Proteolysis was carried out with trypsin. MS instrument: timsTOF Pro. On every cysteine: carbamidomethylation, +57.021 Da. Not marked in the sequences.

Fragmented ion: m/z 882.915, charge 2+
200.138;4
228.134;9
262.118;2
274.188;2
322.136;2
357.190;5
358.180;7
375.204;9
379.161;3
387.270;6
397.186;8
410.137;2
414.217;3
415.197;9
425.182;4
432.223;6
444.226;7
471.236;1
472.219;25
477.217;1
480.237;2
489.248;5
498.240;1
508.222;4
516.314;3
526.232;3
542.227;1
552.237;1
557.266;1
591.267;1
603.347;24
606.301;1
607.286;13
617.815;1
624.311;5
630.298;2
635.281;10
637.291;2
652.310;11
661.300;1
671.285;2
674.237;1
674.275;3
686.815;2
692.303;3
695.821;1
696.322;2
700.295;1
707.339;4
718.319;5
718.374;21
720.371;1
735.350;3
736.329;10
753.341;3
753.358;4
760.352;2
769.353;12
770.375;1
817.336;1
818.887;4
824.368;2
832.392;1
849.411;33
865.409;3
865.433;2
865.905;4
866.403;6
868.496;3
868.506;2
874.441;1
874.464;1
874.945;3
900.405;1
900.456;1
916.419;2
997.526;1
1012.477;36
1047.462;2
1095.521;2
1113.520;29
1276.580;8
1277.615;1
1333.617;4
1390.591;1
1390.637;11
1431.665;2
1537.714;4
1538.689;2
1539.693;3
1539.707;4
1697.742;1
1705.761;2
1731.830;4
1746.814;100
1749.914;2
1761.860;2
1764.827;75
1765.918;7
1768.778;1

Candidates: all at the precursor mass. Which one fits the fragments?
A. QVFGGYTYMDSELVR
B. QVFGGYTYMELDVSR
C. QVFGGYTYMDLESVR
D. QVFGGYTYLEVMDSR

Answer: A
Matched fragment ions of the b and y series: 24 for A, 20 for B, 22 for C and 21 for D.

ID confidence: 99%
Fragment annotation:
274.19 y2
387.27 y3
516.31 y4
603.35 y5
718.37 y6
849.41 y7
1012.48 y8
1113.52 y9
557.27 y9^2
1276.58 y10
1333.62 y11
1390.64 y12
695.82 y12^2
1537.71 y13
769.35 y13^2
818.89 y14^2
228.13 b2
375.20 b3
432.22 b4
489.25 b5
652.31 b6
753.36 b7
916.42 b8
1047.46 b9
832.39 y7-NH3
1095.52 y9-H2O
686.82 y12-H2O^2
760.35 y13-H2O^2
357.19 b3-H2O
358.18 b3-NH3
414.22 b4-H2O
415.20 b4-NH3
471.24 b5-H2O
472.22 b5-NH3
635.28 b6-NH3
735.35 b7-H2O
736.33 b7-NH3
200.14 a2
624.31 a6
1764.83 parent
262.12 int FGG
379.16 int GGYT
410.14 int YMD
425.18 int FGGY
696.32 y12^2 isotope